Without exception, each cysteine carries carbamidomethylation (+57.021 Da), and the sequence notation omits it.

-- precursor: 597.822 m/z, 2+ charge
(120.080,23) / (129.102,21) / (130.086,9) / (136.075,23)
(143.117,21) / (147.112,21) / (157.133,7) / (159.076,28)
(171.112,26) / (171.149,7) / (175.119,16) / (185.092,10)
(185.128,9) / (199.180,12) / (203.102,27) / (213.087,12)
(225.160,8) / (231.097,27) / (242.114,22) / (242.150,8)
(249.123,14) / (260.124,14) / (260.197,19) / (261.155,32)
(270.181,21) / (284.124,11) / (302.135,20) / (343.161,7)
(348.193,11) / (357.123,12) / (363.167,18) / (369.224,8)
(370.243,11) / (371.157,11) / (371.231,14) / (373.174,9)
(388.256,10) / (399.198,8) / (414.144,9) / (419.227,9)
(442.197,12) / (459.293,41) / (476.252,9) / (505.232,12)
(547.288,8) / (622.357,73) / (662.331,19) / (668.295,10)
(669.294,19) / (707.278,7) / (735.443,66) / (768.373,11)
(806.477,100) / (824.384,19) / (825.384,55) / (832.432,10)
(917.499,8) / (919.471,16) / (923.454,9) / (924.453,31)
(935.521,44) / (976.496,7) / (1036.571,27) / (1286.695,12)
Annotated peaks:
ion	m/z
y1	147.112
y2	260.197
y3	388.256
y4	459.293
y5	622.357
y6	735.443
y7	806.477
y8	935.521
y9	1036.571
b2	159.076
b3	260.124
y1-H2O	129.102
y1-NH3	130.086
y3-H2O	370.243
y3-NH3	371.231
b3-H2O	242.114
b4-H2O	371.157
b5-H2O	442.197
internal AL-CO	157.133
internal AL	185.128
internal TE-CO	203.102
internal TE-H2O	213.087
internal TE	231.097
internal QL	242.150
internal ATE-H2O	284.124
internal ATE	302.135
internal ALY	348.193
internal YAQ	363.167
internal ATEA	373.174
internal ALYA	419.227
internal LYAQ	476.252
immonium Y	136.075
First choice: SATEALYAQLK
Reliability: 99%
PTMs: none; Formula: C53H87N13O18; Monoisotopic mass: 1193.6292 Da; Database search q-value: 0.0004; Protein: MICOS complex subunit MIC60 (g.36587, A0A1B6FPY3); Residues: 111-121; Observed mass: 1193.629 Da; Cleavage: one end was not made by the enzyme

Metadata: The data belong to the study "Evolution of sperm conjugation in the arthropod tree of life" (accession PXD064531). Enzyme: trypsin. The spectra were recorded on Orbitrap Fusion Lumos.